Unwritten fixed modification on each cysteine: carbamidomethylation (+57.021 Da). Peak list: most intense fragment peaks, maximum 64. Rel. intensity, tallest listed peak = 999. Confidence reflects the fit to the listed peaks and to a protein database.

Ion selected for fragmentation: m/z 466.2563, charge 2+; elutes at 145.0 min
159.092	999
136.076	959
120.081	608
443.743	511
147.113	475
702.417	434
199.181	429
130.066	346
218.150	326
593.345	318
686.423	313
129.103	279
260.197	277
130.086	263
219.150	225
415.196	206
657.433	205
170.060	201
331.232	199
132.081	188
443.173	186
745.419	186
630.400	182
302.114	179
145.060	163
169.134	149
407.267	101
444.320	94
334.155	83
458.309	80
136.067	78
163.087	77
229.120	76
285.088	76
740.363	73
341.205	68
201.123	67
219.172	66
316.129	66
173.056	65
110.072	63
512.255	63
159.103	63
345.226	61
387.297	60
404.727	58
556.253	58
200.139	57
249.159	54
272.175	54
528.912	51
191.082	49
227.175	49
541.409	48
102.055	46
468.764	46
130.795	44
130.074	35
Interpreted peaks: y(1) = 147.113; y(2) = 218.150; y(3) = 331.232; y(4) = 444.320; y(5) = 630.400; y(6) = 745.419; b(2) = 302.114; y(1)-H2O = 129.103; y(1)-NH3 = 130.086; y(2)-H2O = 200.139; y(2)-NH3 = 201.123; DWL internal = 415.196; Imm-W = 159.092
Top hit: WDWLLAK
ID confidence: 0.99
Calculated mass: 930.4963 Da | Share of listed intensity explained: 32% | Observed mass: 930.498 Da

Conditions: The sample comes from Homo sapiens. Sample conditions: material: FFPE prostate tissue; extract: whole cell protein extract; method: super-SILAC spike-in, SAX fractionation, Q Exactive. MS/MS fragmentation: HCD.